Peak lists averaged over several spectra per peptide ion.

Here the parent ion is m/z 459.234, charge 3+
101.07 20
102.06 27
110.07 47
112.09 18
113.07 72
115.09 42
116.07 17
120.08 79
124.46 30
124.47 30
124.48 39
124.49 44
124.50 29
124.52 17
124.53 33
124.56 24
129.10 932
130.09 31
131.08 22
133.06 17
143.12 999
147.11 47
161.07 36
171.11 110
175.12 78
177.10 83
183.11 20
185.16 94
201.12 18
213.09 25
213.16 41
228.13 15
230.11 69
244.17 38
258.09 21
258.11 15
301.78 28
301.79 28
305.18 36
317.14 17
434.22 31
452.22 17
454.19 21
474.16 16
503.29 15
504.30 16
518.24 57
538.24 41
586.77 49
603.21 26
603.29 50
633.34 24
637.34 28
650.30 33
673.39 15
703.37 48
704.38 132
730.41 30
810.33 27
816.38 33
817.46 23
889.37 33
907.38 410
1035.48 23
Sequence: GIGIKPC[Carbamidomethyl]SEEGTK
Reliability: high, 99%
Intensity explained: 65%
Protein's organism: Escherichia coli
Stretches of unproven order: G1-I2, S8-E9, G11-T12
Fragment ions:
101.07 20 n/a
102.06 27 Imm-E
110.07 47 n/a
112.09 18 n/a
113.07 72 n/a
115.09 42 n/a
116.07 17 y(2)-NH3²⁺
120.08 79 n/a
124.46 30 n/a
124.47 30 n/a
124.48 39 n/a
124.49 44 n/a
124.50 29 n/a
124.52 17 n/a
124.53 33 n/a
124.56 24 n/a
129.10 932 y(1)-H2O
130.09 31 y(1)-NH3
131.08 22 n/a
133.06 17 n/a
143.12 999 a(2)
147.11 47 y(1)
161.07 36 n/a
171.11 110 b(2)
175.12 78 n/a
177.10 83 n/a
183.11 20 n/a
185.16 94 n/a
201.12 18 n/a
213.09 25 n/a
213.16 41 n/a
228.13 15 b(3)
230.11 69 n/a
244.17 38 n/a
258.09 21 int(PC[Carbamidomethyl])
258.11 15 n/a
301.78 28 n/a
301.79 28 n/a
305.18 36 y(3)
317.14 17 n/a
434.22 31 y(4)
452.22 17 n/a
454.19 21 y(8)²⁺
474.16 16 int(PC[Carbamidomethyl]SE)
503.29 15 n/a
504.30 16 n/a
518.24 57 y(9)²⁺
538.24 41 n/a
586.77 49 n/a
603.21 26 int(PC[Carbamidomethyl]SEE)
603.29 50 y(11)²⁺
633.34 24 n/a
637.34 28 n/a
650.30 33 y(6)
673.39 15 n/a
703.37 48 n/a
704.38 132 n/a
730.41 30 n/a
810.33 27 y(7)
816.38 33 n/a
817.46 23 n/a
889.37 33 y(8)-H2O
907.38 410 y(8)
1035.48 23 y(9)

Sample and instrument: The sample is from Escherichia coli. Fragmentation mode: HCD.